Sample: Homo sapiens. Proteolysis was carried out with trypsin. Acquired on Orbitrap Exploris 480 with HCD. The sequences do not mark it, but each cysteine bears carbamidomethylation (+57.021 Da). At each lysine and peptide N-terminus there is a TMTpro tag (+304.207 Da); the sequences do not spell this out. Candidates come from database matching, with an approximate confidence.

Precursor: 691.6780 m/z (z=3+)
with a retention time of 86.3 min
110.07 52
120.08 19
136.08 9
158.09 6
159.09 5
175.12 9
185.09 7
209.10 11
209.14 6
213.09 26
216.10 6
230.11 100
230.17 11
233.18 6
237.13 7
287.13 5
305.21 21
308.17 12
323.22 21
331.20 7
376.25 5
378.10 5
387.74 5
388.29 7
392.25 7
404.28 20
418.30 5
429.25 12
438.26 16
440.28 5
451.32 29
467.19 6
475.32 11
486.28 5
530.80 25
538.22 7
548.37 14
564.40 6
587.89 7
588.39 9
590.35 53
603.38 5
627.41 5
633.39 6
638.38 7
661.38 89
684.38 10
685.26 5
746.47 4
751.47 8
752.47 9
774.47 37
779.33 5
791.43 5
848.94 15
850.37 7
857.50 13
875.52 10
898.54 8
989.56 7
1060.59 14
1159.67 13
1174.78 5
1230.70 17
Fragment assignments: {"230.11": "y2", "404.28": "b1", "475.32": "b2", "590.35": "b3", "661.38": "b4", "774.47": "b5", "875.52": "b6", "989.56": "b7", "1060.59": "b8", "1159.67": "b9", "1230.70": "b10", "684.38": "b11(2+)", "791.43": "b13(2+)", "848.94": "b14(2+)", "213.09": "y2-17", "779.33": "y7-64", "850.37": "y8-64", "857.50": "b6-18", "633.39": "a4", "746.47": "a5", "209.10": "internal AH", "209.14": "internal HV-28", "216.10": "internal TN", "237.13": "internal HV", "287.13": "internal TNA", "308.17": "internal VAH", "378.10": "internal DDM(+15.99)", "467.19": "internal HVDD", "110.07": "Imm-H", "305.21": "tag ion"}
Putative peptide: VADALTNAVAHVDDM(+15.99)PN [confident]
PTMs: oxidation on M15
Intensity explained: 65%
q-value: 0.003
From protein: Hemoglobin subunit alpha (HBA1, P69905)